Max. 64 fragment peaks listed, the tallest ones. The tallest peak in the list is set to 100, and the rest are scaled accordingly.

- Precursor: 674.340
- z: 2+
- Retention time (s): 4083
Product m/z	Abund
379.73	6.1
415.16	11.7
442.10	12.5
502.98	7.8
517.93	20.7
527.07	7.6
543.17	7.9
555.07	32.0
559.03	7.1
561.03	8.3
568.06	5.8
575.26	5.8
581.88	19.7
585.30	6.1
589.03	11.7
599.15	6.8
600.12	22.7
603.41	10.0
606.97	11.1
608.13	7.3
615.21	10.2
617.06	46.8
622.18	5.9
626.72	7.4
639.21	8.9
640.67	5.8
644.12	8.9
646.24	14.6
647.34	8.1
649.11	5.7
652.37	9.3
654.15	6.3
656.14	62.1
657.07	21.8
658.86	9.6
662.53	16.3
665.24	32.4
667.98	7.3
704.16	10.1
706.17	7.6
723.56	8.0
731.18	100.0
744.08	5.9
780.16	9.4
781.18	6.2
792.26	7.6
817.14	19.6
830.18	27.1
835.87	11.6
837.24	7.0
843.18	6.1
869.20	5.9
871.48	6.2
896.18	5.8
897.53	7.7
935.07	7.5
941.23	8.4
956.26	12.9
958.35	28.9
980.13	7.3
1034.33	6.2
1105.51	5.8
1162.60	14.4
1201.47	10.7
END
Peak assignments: y6 at 731.18 | y7 at 830.18 | y8 at 958.35 | y9 at 1105.51 | y10 at 1162.60 | y10 2+ at 581.88 | b5 at 517.93 | b8 at 843.18 | b9 at 956.26 | b11 at 1201.47 | y8-NH3 at 941.23 | b6-H2O at 599.15 | b6-NH3 at 600.12 | b6 or y11 2+ at 617.06 | parent-H2O 2+ at 665.24
Suggested sequence: NAGFQVPEINMK
P(correct): 0.99
Molecular formula: C59H94N16O18S | Share of listed intensity explained: 42% | Bonds covered: 8 of 11 | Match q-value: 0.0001 | Precursor neutral mass: 1346.665 Da

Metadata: Digestion protease: trypsin. Fragmentation: CID; instrument: Orbitrap Fusion Lumos. The fragment scans are low resolution (about ±0.5 m/z).